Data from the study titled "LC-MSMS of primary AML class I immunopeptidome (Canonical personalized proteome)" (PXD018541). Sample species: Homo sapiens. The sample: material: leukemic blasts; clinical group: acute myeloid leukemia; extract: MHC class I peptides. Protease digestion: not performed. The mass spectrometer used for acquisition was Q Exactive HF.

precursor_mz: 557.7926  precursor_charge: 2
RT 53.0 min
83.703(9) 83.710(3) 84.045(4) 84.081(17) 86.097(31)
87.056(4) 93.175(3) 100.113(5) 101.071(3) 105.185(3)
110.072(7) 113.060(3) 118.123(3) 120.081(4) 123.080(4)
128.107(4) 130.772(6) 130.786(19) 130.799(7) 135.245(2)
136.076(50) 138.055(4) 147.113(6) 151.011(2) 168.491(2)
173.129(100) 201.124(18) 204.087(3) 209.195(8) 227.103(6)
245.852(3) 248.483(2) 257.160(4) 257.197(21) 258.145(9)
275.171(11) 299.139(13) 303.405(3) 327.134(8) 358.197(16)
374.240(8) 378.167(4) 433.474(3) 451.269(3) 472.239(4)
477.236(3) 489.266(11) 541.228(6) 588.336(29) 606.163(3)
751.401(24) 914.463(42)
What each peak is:
  173.13 a2
  136.08 imm. Y
  914.46 y7
  86.10 imm. L/I
  588.34 y5
  751.40 y6
  201.12 b2
  84.08 imm. K-NH3
  299.14 int. YY-CO
  489.27 y4
  275.17 y2
  258.15 y2-NH3
  374.24 y3
  327.13 int. YY
  541.23 int. YYVD
  147.11 y1
  84.05 imm. Q-NH3
  257.16 y2-H2O
  472.24 y4-NH3
  378.17 int. YVD
  101.07 imm. Q
  477.24 int. YVDV
Putative peptide: SIYYVDVQK - 99%
Formula: C52H79N11O16
Calculated mass: 1113.5706 Da
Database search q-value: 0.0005
Organism: Homo sapiens
Observed mass: 1113.571 Da